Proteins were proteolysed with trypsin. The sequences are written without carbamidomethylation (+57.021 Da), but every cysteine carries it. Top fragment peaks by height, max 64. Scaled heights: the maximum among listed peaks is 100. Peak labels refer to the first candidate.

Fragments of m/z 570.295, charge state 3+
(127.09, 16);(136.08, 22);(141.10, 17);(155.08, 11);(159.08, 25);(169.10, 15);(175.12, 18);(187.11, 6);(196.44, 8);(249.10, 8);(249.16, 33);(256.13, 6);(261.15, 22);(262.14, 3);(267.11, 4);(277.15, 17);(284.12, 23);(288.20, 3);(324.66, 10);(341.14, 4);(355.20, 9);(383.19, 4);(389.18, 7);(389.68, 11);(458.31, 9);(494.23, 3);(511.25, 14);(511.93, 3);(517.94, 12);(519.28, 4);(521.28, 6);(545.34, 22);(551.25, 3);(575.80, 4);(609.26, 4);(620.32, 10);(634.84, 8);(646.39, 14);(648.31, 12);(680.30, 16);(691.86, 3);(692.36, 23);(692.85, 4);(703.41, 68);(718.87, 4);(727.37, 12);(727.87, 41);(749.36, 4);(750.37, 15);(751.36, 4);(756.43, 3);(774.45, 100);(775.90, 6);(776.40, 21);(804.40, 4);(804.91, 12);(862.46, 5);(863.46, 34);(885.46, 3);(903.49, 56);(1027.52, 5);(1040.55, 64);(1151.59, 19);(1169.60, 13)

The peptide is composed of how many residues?
Its length is 17 residues.

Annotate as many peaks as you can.
774.45 (y8), 703.41 (y7), 1040.55 (y10), 903.49 (y9), 159.08 (b2), 284.12 (internal-PAD), 545.34 (y5), 1151.59 (y11-NH3), 175.12 (y1), 141.10 (internal-PA-CO), 127.09 (internal-GP-CO), 169.10 (internal-PA), 511.25 (internal-PADVQ), 646.39 (y6), 727.37 (y14++), 648.31 (internal-PADVQH), 155.08 (internal-GP), 458.31 (y4), 249.10 (internal-HE-H2O), 256.13 (b3), 775.90 (y15++), 383.19 (internal-PADV), 341.14 (internal-GPAD), 718.87 (y14-NH3++), 267.11 (internal-HE), 804.40 (y16++), 575.80 (y11-H2O++), 691.86 (y13++), 756.43 (y8-H2O), 288.20 (y2)

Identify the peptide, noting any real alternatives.
TGPADVQHEAGTSGLLR (very strong)

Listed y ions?
y1, y2, y4, y5, y6, y7, y8, y9, y10, y13, y14, y15 and y16.

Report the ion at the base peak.
m/z 774.45 represents y8, namely the last 8 residues (AGTSGLLR), charge 1+.